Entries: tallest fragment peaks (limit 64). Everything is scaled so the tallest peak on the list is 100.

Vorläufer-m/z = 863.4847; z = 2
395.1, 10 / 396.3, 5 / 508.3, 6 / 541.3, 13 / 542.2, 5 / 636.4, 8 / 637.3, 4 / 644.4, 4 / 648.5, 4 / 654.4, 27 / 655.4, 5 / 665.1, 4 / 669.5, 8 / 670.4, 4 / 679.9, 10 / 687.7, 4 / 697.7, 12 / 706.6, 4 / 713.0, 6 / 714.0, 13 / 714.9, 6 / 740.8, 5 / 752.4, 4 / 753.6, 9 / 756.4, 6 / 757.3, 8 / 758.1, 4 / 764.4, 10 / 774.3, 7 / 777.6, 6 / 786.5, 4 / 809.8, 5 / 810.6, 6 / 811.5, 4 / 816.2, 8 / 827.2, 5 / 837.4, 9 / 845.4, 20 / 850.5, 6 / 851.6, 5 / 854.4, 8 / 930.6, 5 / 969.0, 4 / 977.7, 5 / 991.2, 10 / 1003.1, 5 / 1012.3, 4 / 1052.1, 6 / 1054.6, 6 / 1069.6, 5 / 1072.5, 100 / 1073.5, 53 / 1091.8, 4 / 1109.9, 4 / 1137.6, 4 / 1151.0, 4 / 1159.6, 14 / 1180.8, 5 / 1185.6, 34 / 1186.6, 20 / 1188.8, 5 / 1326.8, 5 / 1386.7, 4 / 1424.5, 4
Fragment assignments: 1072.5 = y10, 1185.6 = y11 +I, 541.3 = b5, 654.4 = b6 +I, 850.5 = b8 +PV, 644.4 = y6-H2O, 1054.6 = y10-H2O, 636.4 = b6-H2O, 854.4 = precursor-H2O++, 542.2 = b5 isotope, 655.4 = b6 isotope, 1073.5 = y10 isotope, 1186.6 = y11 isotope
Call: VLQSLIPVVDSDVVDK - fairly high
Formula: C77H132N18O26; Mass error: -0.7 ppm; Matched intensity: 47%; Taxon: Ceratopteris richardii; Precursor neutral mass: 1724.955 Da; Order not fixed by the main ion series: V1-L5, P7-V8, V9-K16

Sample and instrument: In terms of species, the sample is from Ceratopteris richardii. Experimental condition: run type: fraction series; material: frond extract; extract: native extract, size exclusion chromatography. Enzymatic digestion was performed using trypsin. Instrument: Orbitrap Fusion. Fragment masses are of low resolution, good to about 0.5 m/z.